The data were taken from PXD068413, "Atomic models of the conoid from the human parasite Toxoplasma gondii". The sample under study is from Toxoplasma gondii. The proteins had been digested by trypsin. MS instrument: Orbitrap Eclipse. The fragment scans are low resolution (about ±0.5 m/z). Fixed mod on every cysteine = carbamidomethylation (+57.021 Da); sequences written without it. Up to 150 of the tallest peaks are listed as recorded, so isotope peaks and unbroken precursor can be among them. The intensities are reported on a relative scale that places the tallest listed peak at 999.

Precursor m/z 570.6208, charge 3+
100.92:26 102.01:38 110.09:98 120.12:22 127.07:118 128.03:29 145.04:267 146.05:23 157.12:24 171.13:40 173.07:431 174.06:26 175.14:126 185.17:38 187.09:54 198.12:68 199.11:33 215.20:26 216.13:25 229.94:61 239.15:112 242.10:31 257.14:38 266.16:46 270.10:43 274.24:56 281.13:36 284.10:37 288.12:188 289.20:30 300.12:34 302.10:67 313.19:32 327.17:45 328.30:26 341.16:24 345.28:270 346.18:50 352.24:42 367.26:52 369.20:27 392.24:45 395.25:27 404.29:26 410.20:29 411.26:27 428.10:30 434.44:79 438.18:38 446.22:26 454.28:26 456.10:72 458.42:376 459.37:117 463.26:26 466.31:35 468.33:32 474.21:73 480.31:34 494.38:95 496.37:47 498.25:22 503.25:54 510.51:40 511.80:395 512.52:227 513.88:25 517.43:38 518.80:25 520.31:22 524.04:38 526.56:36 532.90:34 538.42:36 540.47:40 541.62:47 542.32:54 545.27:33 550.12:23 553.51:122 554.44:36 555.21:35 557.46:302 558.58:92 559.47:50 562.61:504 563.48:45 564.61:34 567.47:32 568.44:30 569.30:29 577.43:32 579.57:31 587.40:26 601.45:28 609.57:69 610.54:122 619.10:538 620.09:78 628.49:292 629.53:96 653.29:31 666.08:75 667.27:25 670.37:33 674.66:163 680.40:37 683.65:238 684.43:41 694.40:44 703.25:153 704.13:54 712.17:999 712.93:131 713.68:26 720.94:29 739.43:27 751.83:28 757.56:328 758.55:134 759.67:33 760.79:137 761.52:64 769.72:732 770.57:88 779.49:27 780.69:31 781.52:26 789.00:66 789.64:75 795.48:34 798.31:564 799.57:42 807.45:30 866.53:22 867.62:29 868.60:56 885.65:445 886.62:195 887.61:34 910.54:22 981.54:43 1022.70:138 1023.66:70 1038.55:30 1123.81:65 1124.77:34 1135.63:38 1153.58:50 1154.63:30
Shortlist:
1) N[Deamidated]GDGELTHQEAVLAVR [0.95]
Mods: deamidation on N1
Calculated monoisotopic mass: 1708.8380 Da
Precursor mass error: +1.5 ppm
Matched intensity: 62%
Bonds covered: 14 of 15
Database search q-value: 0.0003
Taxon: Toxoplasma gondii
Neutral mass: 1708.841 Da
Stretches of unproven order: G4-E5
Peak identities: 110.09 imm H, 145.04 a2, 173.07 b2, 175.14 y1, 274.24 y2, 288.12 b3, 345.28 y3, 458.42 y4, 459.37 y4 M+1, 474.21 b5, 511.80 y9++, 553.51 y10-H2O++, 557.46 y5, 558.58 y5 M+1, 562.61 y10++, 587.40 b6, 619.10 y11++, 628.49 y6, 629.53 y6 M+1, 670.37 b7-H2O, 674.66 y12-H2O++ or b13-H2O++, 683.65 y12++ or b13++, 712.17 y13++, 757.56 y7, 758.55 y7 M+1, 769.72 y14++, 798.31 y15++, 885.65 y8, 886.62 y8 M+1, 1022.70 y9, 1023.66 y9 M+1, 1153.58 b11, 1154.63 b11 M+1